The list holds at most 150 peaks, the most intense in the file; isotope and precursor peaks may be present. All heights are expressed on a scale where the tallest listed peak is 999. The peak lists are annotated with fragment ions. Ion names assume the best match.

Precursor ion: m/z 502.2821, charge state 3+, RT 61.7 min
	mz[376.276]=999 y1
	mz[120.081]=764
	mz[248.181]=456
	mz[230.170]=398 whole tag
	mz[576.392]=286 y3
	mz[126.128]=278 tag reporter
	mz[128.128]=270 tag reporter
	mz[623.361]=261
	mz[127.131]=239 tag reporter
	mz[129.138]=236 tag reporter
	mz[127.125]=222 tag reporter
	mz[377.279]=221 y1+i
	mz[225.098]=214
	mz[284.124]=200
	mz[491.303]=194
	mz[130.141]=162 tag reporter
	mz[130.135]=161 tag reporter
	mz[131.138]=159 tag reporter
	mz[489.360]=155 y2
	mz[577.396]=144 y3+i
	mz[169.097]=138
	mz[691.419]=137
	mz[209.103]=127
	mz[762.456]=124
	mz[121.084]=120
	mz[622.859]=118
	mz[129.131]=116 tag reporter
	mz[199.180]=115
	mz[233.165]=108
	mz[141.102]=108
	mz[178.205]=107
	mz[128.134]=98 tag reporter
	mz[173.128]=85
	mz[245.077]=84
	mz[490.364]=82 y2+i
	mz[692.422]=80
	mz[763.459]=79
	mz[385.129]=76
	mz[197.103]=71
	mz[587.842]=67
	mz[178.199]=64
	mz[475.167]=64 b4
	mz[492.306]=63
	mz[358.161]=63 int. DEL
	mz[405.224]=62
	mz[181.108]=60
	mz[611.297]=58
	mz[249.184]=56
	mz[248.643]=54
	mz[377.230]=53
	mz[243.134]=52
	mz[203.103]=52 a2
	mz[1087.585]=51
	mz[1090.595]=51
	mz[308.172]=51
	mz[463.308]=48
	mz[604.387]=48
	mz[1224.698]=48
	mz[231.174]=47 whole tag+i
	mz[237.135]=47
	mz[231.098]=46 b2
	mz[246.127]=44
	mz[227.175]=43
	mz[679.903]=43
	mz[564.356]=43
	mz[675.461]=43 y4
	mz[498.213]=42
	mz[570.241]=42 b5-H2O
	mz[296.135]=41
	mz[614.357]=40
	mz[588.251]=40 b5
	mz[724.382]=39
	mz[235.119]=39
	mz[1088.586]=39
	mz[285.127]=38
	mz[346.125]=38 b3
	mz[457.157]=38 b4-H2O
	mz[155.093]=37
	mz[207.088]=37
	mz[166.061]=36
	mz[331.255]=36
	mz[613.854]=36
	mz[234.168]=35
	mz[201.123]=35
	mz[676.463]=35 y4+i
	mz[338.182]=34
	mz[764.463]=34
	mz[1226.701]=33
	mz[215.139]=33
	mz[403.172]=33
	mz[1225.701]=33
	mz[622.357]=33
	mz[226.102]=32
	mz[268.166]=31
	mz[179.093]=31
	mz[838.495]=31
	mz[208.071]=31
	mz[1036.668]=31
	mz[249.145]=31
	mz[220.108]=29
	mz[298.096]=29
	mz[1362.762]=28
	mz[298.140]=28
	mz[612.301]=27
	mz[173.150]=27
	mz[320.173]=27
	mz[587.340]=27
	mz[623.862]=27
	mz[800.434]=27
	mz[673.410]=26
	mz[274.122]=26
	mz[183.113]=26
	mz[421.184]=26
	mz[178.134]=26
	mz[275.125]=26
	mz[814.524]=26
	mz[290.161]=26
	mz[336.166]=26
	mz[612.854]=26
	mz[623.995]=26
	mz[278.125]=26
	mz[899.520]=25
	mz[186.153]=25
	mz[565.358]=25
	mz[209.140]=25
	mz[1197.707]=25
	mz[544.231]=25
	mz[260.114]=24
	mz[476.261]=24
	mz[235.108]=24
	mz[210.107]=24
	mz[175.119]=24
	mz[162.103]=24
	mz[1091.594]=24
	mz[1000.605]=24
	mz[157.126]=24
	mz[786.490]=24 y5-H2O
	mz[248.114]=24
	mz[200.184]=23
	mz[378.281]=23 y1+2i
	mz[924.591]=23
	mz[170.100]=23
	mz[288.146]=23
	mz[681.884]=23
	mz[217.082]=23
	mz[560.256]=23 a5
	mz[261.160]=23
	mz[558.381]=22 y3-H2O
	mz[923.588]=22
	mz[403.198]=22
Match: TEDELLEVSLK(+229.16), high
Modified residues: a TMT 6/10/11-plex tag on K11
Calculated monoisotopic mass: 1503.8235 Da
Bonds covered: 8 of 10
Species: Mus musculus

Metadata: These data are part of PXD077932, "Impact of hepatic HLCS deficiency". Source organism: Mus musculus. Protease for the digest: trypsin. How were the spectra acquired? On Orbitrap Fusion Lumos, using HCD.